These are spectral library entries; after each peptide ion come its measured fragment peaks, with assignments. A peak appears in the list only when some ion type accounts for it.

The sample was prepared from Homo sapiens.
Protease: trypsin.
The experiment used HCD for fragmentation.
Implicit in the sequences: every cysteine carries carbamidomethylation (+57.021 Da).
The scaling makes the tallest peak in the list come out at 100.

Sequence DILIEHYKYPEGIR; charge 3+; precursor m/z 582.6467
110.072: 21 (imm H) | 136.076: 67 (imm Y) | 143.118: 15 (internal GI-CO) | 171.113: 6 (internal GI) | 175.119: 20 (y1)
201.124: 100 (a2) | 229.119: 26 (b2) | 267.109: 6 (internal EH) | 286.163: 15 (y5++) | 301.129: 5 (internal HY)
342.202: 6 (b3) | 345.224: 17 (y3) | 430.171: 5 (internal EHY) | 571.321: 50 (y5) | 637.320: 6 (y10-H2O++)
646.328: 14 (y10++) | 702.871: 25 (y11++) | 734.384: 19 (y6) | 759.415: 58 (y12++) | 862.482: 21 (y7)
1025.546: 20 (y8)
Chance of being right: 0.99

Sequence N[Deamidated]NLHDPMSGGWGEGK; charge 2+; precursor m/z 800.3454
110.071: 22 (imm H) | 129.102: 9 (y1-H2O) | 130.086: 3 (y1-NH3) | 147.112: 4 (y1) | 159.091: 4 (imm W)
186.124: 5 (y2-H2O) | 202.081: 4 (a2) | 204.134: 21 (y2) | 212.066: 3 (b2-H2O) | 230.077: 27 (b2)
251.150: 5 (internal LH) | 253.093: 33 (internal HD) | 315.166: 5 (a3) | 333.175: 3 (y3) | 343.160: 4 (b3)
366.176: 9 (internal LHD) | 390.198: 16 (y4) | 452.224: 12 (a4) | 463.191: 3 (b4-NH3) | 480.219: 23 (b4)
576.277: 8 (y5) | 577.235: 4 (b5-H2O) | 578.219: 8 (b5-NH3) | 595.246: 61 (b5) | 616.252: 3 (internal PMSGGW)
629.268: 26 (y12++) | 633.298: 6 (y6) | 685.811: 5 (y13++) | 690.316: 11 (y7) | 742.834: 6 (y14++)
777.351: 18 (y8) | 791.334: 7 (precursor-H2O++) | 791.836: 13 (precursor-NH3++) | 823.334: 4 (b7) | 908.388: 4 (y9)
910.366: 2 (b8) | 987.427: 8 (y10-H2O) | 1005.444: 100 (y10) | 1024.412: 6 (b10) | 1102.456: 1 (y11-H2O)
1120.471: 32 (y11) | 1182.501: 1 (a11) | 1210.485: 4 (b11) | 1257.527: 12 (y12) | 1267.513: 3 (b12)
Chance of being right: 0.85
Other candidates: NN[Deamidated]LHDPMSGGWGEGK, 0.15

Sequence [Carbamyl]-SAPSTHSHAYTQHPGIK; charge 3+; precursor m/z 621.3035
129.102: 13 (y1-H2O) | 130.086: 4 (y1-NH3) | 131.045: 8 (b1) | 136.075: 3 (imm Y) | 147.113: 13 (y1)
155.082: 2 (internal PG) | 184.072: 30 (b2-H2O) | 185.093: 2 (internal PS) | 414.271: 30 (y4) | 472.250: 2 (y8++)
551.326: 2 (y5) | 554.278: 100 (y15+++) | 577.957: 7 (y16+++) | 578.293: 13 (y16+++ isotope) | 615.625: 6 (precursor-NH3+++)
624.273: 3 (b6) | 647.288: 2 (b12-H2O++) | 688.352: 12 (y12++) | 729.865: 3 (y13-H2O++) | 738.870: 10 (y13++)
780.439: 12 (y7) | 782.385: 24 (y14++) | 801.855: 2 (b15++) | 802.354: 4 (b15++ isotope) | 821.911: 15 (y15-H2O++)
830.913: 94 (y15++) | 866.433: 6 (y16++) | 866.929: 10 (y16++ isotope) | 943.497: 8 (y8) | 1014.531: 7 (y9)
Chance of being right: 0.99